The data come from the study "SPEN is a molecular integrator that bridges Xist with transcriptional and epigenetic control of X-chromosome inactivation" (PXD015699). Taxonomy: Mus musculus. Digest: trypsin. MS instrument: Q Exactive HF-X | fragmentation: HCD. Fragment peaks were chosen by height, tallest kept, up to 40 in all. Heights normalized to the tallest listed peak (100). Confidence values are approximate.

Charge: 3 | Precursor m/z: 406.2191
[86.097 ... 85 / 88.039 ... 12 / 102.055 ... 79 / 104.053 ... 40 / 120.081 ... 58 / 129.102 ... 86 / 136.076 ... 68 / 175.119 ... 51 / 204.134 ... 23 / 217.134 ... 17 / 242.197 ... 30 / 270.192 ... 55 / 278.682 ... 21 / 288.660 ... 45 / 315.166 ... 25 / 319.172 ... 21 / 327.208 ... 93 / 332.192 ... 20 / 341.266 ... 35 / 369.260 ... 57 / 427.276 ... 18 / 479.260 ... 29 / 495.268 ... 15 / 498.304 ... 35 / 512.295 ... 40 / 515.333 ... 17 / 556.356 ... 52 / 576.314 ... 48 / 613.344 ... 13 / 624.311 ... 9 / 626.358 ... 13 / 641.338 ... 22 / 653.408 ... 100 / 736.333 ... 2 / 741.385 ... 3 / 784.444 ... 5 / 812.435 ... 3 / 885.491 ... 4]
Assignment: QRGIGEPFQGK
Estimated probability: 99%
Alternative assignments: none
Calculated mass: 1215.6360 Da
Mass error: -0.5 ppm
Intensity explained: 44%
Source protein: Targeting protein for Xklp2 (Tpx2, A2APB8)
Location: 48-58
Species: Mus musculus
Precursor neutral mass: 1215.635 Da
Peak labels:
[86.097 ... 85 = Imm-L/I / 88.039 ... 12 = ? / 102.055 ... 79 = Imm-E / 104.053 ... 40 = ? / 120.081 ... 58 = Imm-F / 129.102 ... 86 = y1-H2O+ / 136.076 ... 68 = ? / 175.119 ... 51 = ? / 204.134 ... 23 = y2+ / 217.134 ... 17 = ? / 242.197 ... 30 = ? / 270.192 ... 55 = ? / 278.682 ... 21 = ? / 288.660 ... 45 = y5++ / 315.166 ... 25 = y3-NH3+ / 319.172 ... 21 = ? / 327.208 ... 93 = ? / 332.192 ... 20 = y3+ / 341.266 ... 35 = ? / 369.260 ... 57 = ? / 427.276 ... 18 = ? / 479.260 ... 29 = y4+ / 495.268 ... 15 = b5-NH3+ / 498.304 ... 35 = ? / 512.295 ... 40 = b5+ / 515.333 ... 17 = ? / 556.356 ... 52 = ? / 576.314 ... 48 = y5+ / 613.344 ... 13 = a6+ / 624.311 ... 9 = b6-NH3+ / 626.358 ... 13 = ? / 641.338 ... 22 = b6+ / 653.408 ... 100 = ? / 736.333 ... 2 = ? / 741.385 ... 3 = ? / 784.444 ... 5 = ? / 812.435 ... 3 = ? / 885.491 ... 4 = ?]